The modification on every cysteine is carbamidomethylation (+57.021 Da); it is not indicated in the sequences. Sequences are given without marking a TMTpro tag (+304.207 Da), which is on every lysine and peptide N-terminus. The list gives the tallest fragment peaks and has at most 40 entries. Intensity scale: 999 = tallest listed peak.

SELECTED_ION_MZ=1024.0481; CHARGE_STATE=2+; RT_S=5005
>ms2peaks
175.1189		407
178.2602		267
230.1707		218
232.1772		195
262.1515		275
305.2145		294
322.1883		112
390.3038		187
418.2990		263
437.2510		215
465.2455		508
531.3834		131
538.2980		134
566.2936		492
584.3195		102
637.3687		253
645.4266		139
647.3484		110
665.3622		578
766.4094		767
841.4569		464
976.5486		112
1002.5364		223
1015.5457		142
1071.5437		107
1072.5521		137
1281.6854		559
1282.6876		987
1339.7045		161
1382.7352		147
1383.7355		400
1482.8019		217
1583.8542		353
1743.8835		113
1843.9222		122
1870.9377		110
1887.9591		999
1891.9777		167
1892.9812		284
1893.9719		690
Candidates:
* CTVTPLTEGSLYVFR - 99%
Mods: only the fixed ones
Formula: C86[13C]7H148N20[15N]2O27S
Error: +1.8 ppm
Explained intensity: 45%
Measured neutral mass: 2046.082 Da
Order not fixed by the main ion series: P5-L6, T7-E8, G9-L11, Y12-V13
Fragment annotation:
175.1189	y1 +R
322.1883	y2 +F
584.3195	y4 +YV
841.4569	y7 +GSL
1071.5437	y9 +TE
1281.6854	y11 +PL
1382.7352	y12 +T
465.2455	b1 +C
566.2936	b2 +T
665.3622	b3 +V
766.4094	b4 +T
976.5486	b6 +PL
647.3484	b3-18
437.2510	a1
538.2980	a2
637.3687	a3
305.2145	tag ion
1072.5521	y9 isotope

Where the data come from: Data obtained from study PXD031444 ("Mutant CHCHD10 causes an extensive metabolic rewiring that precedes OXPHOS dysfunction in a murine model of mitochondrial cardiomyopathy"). Organism: Mus musculus. Sample details: material: heart. Digestion protease: trypsin. Run on Orbitrap Fusion Lumos, fragmented with HCD.